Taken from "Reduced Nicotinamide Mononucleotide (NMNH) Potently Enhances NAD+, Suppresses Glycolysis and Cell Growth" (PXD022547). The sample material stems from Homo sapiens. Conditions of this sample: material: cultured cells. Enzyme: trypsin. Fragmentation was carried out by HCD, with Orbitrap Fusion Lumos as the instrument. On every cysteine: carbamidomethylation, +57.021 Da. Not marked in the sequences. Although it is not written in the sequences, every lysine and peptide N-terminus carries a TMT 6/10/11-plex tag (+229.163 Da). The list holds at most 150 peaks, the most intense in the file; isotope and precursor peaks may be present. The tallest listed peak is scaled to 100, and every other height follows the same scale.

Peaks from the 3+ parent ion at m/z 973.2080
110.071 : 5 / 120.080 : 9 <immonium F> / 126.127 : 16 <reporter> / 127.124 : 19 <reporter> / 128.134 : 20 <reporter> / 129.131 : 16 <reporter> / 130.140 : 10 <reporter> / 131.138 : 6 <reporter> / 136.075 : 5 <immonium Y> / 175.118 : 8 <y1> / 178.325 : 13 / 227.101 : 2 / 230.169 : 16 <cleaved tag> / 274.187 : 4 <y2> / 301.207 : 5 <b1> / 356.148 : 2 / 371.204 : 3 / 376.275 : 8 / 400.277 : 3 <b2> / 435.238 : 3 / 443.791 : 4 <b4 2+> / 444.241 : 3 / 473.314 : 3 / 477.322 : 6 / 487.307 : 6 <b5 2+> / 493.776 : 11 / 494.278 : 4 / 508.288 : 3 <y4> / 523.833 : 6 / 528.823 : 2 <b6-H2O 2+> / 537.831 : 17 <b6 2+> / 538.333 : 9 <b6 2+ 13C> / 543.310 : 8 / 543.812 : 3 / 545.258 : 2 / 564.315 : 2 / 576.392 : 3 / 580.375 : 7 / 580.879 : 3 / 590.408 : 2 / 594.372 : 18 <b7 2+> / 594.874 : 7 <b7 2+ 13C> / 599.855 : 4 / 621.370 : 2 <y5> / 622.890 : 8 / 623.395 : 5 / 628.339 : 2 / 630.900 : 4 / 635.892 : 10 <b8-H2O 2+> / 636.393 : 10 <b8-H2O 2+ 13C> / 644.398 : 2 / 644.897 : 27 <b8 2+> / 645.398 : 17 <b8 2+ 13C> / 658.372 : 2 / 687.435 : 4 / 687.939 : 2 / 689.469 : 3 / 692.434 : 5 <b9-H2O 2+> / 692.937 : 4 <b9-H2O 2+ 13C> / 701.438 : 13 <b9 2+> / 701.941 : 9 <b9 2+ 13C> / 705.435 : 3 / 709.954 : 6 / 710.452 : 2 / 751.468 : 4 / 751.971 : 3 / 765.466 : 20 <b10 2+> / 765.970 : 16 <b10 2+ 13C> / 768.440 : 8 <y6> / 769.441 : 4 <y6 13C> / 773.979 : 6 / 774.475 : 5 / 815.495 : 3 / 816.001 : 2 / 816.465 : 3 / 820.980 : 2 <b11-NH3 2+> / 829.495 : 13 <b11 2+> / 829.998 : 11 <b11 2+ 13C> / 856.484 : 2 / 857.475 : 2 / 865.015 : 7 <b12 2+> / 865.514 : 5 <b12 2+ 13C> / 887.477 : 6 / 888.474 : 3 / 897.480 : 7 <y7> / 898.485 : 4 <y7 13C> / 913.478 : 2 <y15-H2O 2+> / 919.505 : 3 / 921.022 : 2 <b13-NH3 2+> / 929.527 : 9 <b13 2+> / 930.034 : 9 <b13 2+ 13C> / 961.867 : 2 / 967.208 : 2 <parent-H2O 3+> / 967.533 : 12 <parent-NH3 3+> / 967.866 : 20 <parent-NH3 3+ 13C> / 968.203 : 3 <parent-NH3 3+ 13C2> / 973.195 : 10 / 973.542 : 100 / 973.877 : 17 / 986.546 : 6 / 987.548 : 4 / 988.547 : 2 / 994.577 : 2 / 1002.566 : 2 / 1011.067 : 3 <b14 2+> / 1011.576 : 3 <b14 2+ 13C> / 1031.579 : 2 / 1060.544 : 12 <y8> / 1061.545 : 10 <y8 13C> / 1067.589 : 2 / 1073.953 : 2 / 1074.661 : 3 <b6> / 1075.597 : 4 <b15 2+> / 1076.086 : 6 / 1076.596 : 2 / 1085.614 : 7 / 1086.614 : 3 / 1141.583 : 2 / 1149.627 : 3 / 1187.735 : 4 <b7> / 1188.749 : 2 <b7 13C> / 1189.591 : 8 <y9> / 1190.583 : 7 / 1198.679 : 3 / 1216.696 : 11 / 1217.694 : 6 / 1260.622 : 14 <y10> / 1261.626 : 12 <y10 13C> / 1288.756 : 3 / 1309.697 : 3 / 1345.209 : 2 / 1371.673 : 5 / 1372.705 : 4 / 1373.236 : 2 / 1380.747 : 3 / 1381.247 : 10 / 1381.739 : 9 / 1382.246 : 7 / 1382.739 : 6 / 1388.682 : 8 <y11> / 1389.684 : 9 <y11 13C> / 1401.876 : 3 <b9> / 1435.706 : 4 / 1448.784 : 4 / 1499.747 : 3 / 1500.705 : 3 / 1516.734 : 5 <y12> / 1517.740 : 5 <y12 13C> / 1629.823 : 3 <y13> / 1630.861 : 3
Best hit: AVKESTITLQQAEYEFLSFVR - 0.99
Elemental formula: C128[13C]8H215N29[15N]2O39; Theoretical neutral mass: 2916.6003 Da; Error: +0.7 ppm; Explained intensity: 55%; Bond coverage: 18 of 20; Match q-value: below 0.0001; Source protein: Oligoribonuclease, mitochondrial (REXO2, Q9Y3B8); Precursor neutral mass: 2916.602 Da; Residues whose order the peaks leave open: K3-E4, S18-F19
Probably co-isolated: LNSNTQVVLLSATMPSDVLEVTK/3 at m/z 973.21, with 376.275 is y1 | 477.322 is y2 | 576.392 is y3 | 658.372 is b4 | 705.435 is y4 | 887.477 is b6 | 986.546 is b7 | 1085.614 is b8 | 1216.696 is y9 | 1448.784 is y11